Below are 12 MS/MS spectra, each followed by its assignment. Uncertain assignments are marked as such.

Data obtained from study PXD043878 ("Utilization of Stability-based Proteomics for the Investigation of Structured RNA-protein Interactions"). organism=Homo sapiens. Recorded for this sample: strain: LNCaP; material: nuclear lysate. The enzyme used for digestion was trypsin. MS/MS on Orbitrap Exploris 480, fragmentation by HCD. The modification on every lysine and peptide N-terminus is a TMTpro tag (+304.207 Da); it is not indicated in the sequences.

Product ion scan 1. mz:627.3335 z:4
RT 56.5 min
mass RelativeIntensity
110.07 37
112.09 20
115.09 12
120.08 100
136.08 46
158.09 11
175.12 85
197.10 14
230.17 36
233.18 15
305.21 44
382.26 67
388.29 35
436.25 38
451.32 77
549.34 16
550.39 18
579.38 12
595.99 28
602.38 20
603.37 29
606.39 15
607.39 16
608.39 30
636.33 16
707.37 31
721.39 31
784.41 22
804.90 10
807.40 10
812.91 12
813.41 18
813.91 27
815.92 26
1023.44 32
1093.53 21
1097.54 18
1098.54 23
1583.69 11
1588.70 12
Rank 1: MLGN(deam)GRLEAMCFDGVKR, probability 0.65
Peak assignments:
* 112.09 = Imm-R-NH3
* 120.08 = Imm-F
* 158.09 = y1-NH3
* 175.12 = y1
* 305.21 = tag ion
* 382.26 = y4^2+
* 436.25 = b1
* 549.34 = b2
* 595.99 = y13^3+
* 721.39 = b4

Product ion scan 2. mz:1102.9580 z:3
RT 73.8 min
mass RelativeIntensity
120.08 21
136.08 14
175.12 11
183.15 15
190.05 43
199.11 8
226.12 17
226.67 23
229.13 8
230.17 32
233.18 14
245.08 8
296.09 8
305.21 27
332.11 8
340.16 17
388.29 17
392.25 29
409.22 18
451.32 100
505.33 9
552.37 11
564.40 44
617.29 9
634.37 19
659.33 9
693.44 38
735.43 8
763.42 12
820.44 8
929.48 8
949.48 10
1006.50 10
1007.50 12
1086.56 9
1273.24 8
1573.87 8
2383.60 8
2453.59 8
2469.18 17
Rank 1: SLEEGEGPIAVIMTPTRELALQITK as its M+2 isotope, probability 0.80 / SLEEGEGPIAVIMTPTRELALQ(deam)ITK as its M+1 isotope, probability 0.10
Peak assignments, taking the likeliest candidate:
* 305.21 = tag ion
* 392.25 = b1
* 451.32 = y1
* 505.33 = b2
* 552.37 = y2
* 634.37 = b3
* 763.42 = b4
* 820.44 = b5
* 949.48 = b6
* 1006.50 = b7
* 1007.50 = b7 isotope

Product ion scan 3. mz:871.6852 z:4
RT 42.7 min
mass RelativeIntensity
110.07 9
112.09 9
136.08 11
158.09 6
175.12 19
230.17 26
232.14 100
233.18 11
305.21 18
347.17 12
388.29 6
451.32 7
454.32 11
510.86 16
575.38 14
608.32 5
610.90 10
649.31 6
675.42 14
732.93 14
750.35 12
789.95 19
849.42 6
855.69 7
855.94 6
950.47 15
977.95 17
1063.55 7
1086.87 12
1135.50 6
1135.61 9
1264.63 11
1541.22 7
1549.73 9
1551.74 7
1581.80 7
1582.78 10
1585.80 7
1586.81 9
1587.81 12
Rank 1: GKLIEAEDNM(ox)NCQMSNITVTYRDGR as its M+1 isotope, probability 0.45 / GKLIEAEDNMNCQM(ox)SNITVTYRDGR as its M+1 isotope, probability 0.30 / GKLIEAEDNMN(deam)CQM(ox)SNITVTYRDGR, probability 0.05
Peak assignments, taking the likeliest candidate:
* 112.09 = Imm-R-NH3
* 136.08 = Imm-Y
* 158.09 = y1-NH3
* 175.12 = y1
* 232.14 = y2
* 305.21 = tag ion
* 347.17 = y3
* 454.32 = b3^2+
* 510.86 = b4^2+
* 575.38 = b5^2+
* 610.90 = b6^2+
* 649.31 = y5-NH3
* 675.42 = b7^2+
* 732.93 = b8^2+
* 750.35 = y6-NH3
* 789.95 = b9^2+
* 849.42 = y7-NH3
* 950.47 = y8-NH3
* 1063.55 = y9-NH3
* 1264.63 = y11-NH3

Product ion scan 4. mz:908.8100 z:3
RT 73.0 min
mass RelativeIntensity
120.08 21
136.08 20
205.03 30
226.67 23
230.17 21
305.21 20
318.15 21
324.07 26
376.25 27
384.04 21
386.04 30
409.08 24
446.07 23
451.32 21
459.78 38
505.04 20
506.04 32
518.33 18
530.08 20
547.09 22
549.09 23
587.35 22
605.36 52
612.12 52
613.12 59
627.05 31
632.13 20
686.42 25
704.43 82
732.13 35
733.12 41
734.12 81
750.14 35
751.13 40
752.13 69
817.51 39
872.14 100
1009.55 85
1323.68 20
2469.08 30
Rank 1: AAASVLTTSMVTM(ox)EPGYLFLGSR as its M+2 isotope, probability 0.55 / AAASVLTTSM(ox)VTMEPGYLFLGSR as its M+2 isotope, probability 0.35
Peak assignments, taking the likeliest candidate:
* 120.08 = Imm-F
* 136.08 = Imm-Y
* 305.21 = tag ion
* 318.15 = int. SMV
* 376.25 = b1
* 518.33 = b3
* 587.35 = b4-H2O
* 605.36 = b4
* 686.42 = b5-H2O
* 704.43 = b5
* 817.51 = b6
* 1009.55 = y9

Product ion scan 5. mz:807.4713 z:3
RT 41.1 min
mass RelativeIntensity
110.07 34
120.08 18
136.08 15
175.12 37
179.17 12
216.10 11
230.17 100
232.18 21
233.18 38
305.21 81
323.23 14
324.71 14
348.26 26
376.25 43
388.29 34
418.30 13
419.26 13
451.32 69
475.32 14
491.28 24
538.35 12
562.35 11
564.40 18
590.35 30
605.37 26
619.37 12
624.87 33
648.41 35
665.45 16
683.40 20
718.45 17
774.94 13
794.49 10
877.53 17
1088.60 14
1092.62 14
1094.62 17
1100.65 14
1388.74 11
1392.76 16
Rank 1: AVDKTNQLM(ox)ETLK as its M+1 isotope, probability 0.99
Calculated monoisotopic mass: 2418.3974 Da
Explained intensity: 37%
Bond coverage: 10 of 12
Peak assignments:
* 305.21 = tag ion
* 348.26 = a1
* 376.25 = b1
* 451.32 = y1
* 475.32 = b2
* 562.35 = b5^2+
* 564.40 = y2
* 590.35 = b3
* 619.37 = b6^2+
* 665.45 = y3
* 683.40 = b7^2+
* 794.49 = y4
* 877.53 = y5-CH4SO

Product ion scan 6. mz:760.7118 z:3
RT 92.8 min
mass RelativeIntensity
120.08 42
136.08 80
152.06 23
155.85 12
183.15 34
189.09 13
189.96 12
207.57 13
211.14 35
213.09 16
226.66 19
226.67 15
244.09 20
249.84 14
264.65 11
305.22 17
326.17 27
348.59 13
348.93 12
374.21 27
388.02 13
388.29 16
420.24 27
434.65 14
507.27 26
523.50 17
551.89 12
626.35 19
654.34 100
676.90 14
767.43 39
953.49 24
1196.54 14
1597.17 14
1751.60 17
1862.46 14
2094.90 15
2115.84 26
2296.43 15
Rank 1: DSFLADQLDPIYVAYNM as its M+1 isotope, probability 0.70 / DSFLADQLDPIYVAYN(deam)M, probability 0.05
Peak assignments, taking the likeliest candidate:
* 120.08 = Imm-F
* 136.08 = Imm-Y
* 183.15 = int. PI-CO
* 211.14 = int. PI
* 213.09 = int. DP
* 244.09 = int. DQ
* 305.22 = tag ion
* 326.17 = int. LDP
* 374.21 = int. PIY
* 420.24 = b1
* 507.27 = b2
* 626.35 = a3
* 654.34 = b3
* 767.43 = b4
* 953.49 = b6

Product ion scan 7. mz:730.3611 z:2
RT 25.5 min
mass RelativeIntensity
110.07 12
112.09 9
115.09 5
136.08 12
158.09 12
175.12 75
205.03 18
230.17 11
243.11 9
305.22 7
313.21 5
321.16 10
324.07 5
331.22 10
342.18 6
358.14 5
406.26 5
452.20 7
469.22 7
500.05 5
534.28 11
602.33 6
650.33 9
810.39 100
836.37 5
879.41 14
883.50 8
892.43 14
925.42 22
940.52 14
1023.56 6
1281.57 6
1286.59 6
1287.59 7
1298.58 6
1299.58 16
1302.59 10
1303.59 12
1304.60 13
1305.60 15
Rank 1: TEN(deam)GGQVMYR, probability 0.99
Calculated monoisotopic mass: 1458.7098 Da
Explained intensity: 58%
Bond coverage: 6 of 9
Peak assignments:
* 112.09 = Imm-R-NH3
* 136.08 = Imm-Y
* 158.09 = y1-NH3
* 175.12 = y1
* 243.11 = int. GGQ
* 305.22 = tag ion
* 321.16 = y2-NH3
* 342.18 = int. GGQV
* 358.14 = int. N(deam)GGQ
* 406.26 = b1
* 452.20 = y3-NH3
* 469.22 = y3
* 650.33 = b3
* 810.39 = y7
* 892.43 = b6
* 925.42 = y8

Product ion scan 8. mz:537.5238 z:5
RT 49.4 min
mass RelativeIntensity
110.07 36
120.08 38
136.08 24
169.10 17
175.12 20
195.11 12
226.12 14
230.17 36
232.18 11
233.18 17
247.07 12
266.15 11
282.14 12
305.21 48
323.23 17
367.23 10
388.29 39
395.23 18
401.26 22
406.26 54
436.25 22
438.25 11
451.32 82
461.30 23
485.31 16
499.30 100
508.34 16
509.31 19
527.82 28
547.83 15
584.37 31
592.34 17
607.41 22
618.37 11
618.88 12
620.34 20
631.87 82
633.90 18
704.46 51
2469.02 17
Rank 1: MEKPPAPPSLPAGPPGVK as its M+1 isotope, probability 0.90
Calculated monoisotopic mass: 2681.5760 Da
Explained intensity: 46%
Bond coverage: 8 of 17
Peak assignments:
* 226.12 = int. PAG
* 266.15 = int. PPA
* 282.14 = int. PPS
* 305.21 = tag ion
* 395.23 = int. PPSL
* 401.26 = y5^2+
* 436.25 = b1
* 451.32 = y1
* 499.30 = b3^2+
* 547.83 = b4^2+
* 607.41 = y3
* 631.87 = b6^2+
* 704.46 = y4

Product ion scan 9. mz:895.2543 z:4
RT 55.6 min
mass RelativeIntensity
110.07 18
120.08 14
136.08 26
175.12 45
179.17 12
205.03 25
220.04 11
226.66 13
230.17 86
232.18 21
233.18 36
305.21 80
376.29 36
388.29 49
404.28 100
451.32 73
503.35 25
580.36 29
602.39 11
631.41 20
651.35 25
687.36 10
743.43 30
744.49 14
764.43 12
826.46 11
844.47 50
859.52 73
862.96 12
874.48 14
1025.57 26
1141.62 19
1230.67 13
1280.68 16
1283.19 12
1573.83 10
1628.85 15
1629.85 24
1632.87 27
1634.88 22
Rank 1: VVQLDVRDNMVKLNDGSQITYEK as its M+1 isotope, probability 0.75 / VVQLDVRDNMVKLN(deam)DGSQITYEK, probability 0.05
Peak assignments, taking the likeliest candidate:
* 136.08 = Imm-Y
* 305.21 = tag ion
* 376.29 = a1
* 404.28 = b1
* 451.32 = y1
* 503.35 = b2
* 580.36 = y2
* 631.41 = b3
* 743.43 = y3
* 744.49 = b4
* 826.46 = y4-H2O
* 844.47 = y4
* 859.52 = b5

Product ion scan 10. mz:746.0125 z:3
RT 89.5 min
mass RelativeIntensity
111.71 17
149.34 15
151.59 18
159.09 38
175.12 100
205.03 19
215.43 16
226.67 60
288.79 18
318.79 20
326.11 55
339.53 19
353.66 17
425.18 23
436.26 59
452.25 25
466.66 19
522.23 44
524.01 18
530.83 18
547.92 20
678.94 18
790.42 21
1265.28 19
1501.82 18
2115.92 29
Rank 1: MPWAM(ox)IWDFSEPVC(triox)R, probability 0.40
Peak assignments:
* 159.09 = Imm-W
* 175.12 = y1
* 326.11 = y2
* 425.18 = y3
* 436.26 = b1
* 522.23 = y4
* 790.42 = b4

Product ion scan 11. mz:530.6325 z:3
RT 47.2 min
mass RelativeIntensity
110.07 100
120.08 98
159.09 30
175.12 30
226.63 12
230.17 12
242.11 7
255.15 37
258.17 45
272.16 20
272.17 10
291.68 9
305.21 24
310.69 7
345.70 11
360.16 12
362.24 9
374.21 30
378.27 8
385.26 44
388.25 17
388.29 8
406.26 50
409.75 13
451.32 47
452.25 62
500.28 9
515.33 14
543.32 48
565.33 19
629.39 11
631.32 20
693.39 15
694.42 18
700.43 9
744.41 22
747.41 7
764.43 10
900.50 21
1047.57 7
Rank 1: M(ox)LQAMGWK as its M+1 isotope, probability 0.99
Calculated monoisotopic mass: 1587.8762 Da
Explained intensity: 26%
Bond coverage: 6 of 7
Peak assignments:
* 159.09 = Imm-W
* 305.21 = tag ion
* 310.69 = y2-NH3^2+
* 451.32 = y1
* 452.25 = b1
* 565.33 = b2
* 629.39 = b3-CH4SO
* 693.39 = b3
* 694.42 = y3
* 700.43 = b4-CH4SO
* 764.43 = b4

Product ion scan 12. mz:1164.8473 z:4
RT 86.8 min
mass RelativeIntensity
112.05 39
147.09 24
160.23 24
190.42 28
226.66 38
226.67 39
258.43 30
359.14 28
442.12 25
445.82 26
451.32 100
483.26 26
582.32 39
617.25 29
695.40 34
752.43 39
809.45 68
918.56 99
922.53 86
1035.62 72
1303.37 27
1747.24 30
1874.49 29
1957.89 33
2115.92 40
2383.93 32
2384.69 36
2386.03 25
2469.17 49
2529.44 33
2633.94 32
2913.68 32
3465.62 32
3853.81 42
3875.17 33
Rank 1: YNLNLLPGMSEDGVEYDDLEPNSLAVIPGM(ox)GIPEQLK as its M+1 isotope, probability 0.30 / YNLNLLPGM(ox)SEDGVEYDDLEPNSLAVIPGMGIPEQLK as its M+1 isotope, probability 0.25
Peak assignments, taking the likeliest candidate:
* 359.14 = int. PGM(ox)G
* 451.32 = y1
* 582.32 = b2
* 695.40 = b3
* 809.45 = b4
* 918.56 = y5
* 922.53 = b5
* 1035.62 = b6